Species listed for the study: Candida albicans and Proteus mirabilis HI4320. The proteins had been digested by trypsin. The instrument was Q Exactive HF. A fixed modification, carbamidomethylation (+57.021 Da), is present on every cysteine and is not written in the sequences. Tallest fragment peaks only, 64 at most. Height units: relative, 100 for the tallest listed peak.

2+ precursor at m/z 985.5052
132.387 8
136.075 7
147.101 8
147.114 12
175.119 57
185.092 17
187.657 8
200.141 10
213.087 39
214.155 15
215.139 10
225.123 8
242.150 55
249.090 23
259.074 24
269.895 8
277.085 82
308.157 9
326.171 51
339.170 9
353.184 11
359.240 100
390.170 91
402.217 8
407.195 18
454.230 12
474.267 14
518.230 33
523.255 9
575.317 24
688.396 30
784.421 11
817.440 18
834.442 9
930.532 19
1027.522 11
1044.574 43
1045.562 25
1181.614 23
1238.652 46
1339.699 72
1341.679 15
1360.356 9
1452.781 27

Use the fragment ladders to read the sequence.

For precursor m/z 985.5052 and charge 2+: neutral mass 1968.996 Da.

y ions read from the C-terminal end; the starting point is water plus a proton (19.018):
y1 175.119: +156.101 = R
y3 359.240: +184.121 = possibly A + L/I
y4 474.267: +115.027 = D
y5 575.317: +101.050 = T
y6 688.396: +113.079 = L/I
y7 817.440: +129.044 = E
y8 930.532: +113.092 = L/I
y9 1044.574: +114.042 = N
y10 1181.614: +137.040 = H
y11 1238.652: +57.038 = G
y12 1339.699: +101.047 = T
y13 1452.781: +113.082 = L/I
Difference between MH+ and the last y ion: 517.22 = a gap, not read here

From a start of one proton (1.007), the b ions read from the N-terminal end:
b2 277.085: +276.078 = possibly E + M(+15.99)
b3 390.170: +113.085 = L/I
b4 518.230: +128.060 = Q

Result: {276.078}LQLTGHNLELTD{184.121}R, incomplete where a mass is shown. Leu and Ile weigh the same, so both are written L.

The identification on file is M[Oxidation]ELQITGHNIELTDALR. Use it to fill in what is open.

M[Oxidation]E accounts for the 276.078 gap (calc. 276.078).
AL accounts for the 184.121 gap (calc. 184.121).
Peptide mass: 1968.994 Da (calculated).

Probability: 0.99
Fragment matches: 175.119 y1 | 213.087 b2-64 | 214.155 int. LQ-28 | 215.139 int. IT | 242.150 int. LQ | 249.090 a2 | 259.074 b2-18 | 277.085 b2 | 326.171 b3-64 | 359.240 y3 | 390.170 b3 | 454.230 b4-64 | 474.267 y4 | 518.230 b4 | 575.317 y5 | 688.396 y6 | 817.440 y7 | 930.532 y8 | 1044.574 y9 | 1181.614 y10 | 1238.652 y11 | 1339.699 y12 | 1452.781 y13